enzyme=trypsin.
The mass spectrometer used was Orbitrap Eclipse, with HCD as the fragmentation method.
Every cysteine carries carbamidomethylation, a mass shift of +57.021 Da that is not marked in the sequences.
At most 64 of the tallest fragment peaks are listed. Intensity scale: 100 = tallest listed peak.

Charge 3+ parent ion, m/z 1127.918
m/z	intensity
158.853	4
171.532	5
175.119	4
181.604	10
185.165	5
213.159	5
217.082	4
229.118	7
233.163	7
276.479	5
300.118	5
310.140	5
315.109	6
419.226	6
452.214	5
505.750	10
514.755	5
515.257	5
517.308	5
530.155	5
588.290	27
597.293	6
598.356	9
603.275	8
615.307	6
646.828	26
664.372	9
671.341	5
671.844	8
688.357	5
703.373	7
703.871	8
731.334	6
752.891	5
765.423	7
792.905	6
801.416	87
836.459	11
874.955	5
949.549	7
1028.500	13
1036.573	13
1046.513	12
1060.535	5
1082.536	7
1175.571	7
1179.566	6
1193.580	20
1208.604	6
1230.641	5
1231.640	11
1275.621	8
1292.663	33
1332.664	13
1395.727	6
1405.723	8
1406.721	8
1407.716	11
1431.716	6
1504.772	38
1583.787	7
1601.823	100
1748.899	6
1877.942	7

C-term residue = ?
R (arginine).

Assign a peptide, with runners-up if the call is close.
  LPYNDLQTTFVIVEFPPDAANSIATFGATLR | 0.98

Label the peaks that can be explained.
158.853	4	?
171.532	5	?
175.119	4	y1
181.604	10	?
185.165	5	internal-VI-CO
213.159	5	internal-VI
217.082	4	?
229.118	7	internal-DL
233.163	7	?
276.479	5	?
300.118	5	?
310.140	5	internal-PPD
315.109	6	?
419.226	6	?
452.214	5	internal-PPDAA
505.750	10	?
514.755	5	?
515.257	5	?
517.308	5	y5
530.155	5	?
588.290	27	?
597.293	6	?
598.356	9	?
603.275	8	b5
615.307	6	?
646.828	26	?
664.372	9	y6
671.341	5	?
671.844	8	?
688.357	5	?
703.373	7	?
703.871	8	?
731.334	6	internal-PYNDLQ
752.891	5	y15^2+
765.423	7	y7
792.905	6	y16-NH3^2+
801.416	87	y16^2+
836.459	11	y8
874.955	5	y17^2+
949.549	7	y9
1028.500	13	b9-H2O
1036.573	13	y10
1046.513	12	b9
1060.535	5	?
1082.536	7	?
1175.571	7	b10-H2O
1179.566	6	?
1193.580	20	b10
1208.604	6	?
1230.641	5	?
1231.640	11	?
1275.621	8	b11-NH3
1292.663	33	b11
1332.664	13	?
1395.727	6	?
1405.723	8	b12
1406.721	8	b12 isotope
1407.716	11	y14
1431.716	6	?
1504.772	38	y15
1583.787	7	?
1601.823	100	y16
1748.899	6	y17
1877.942	7	b16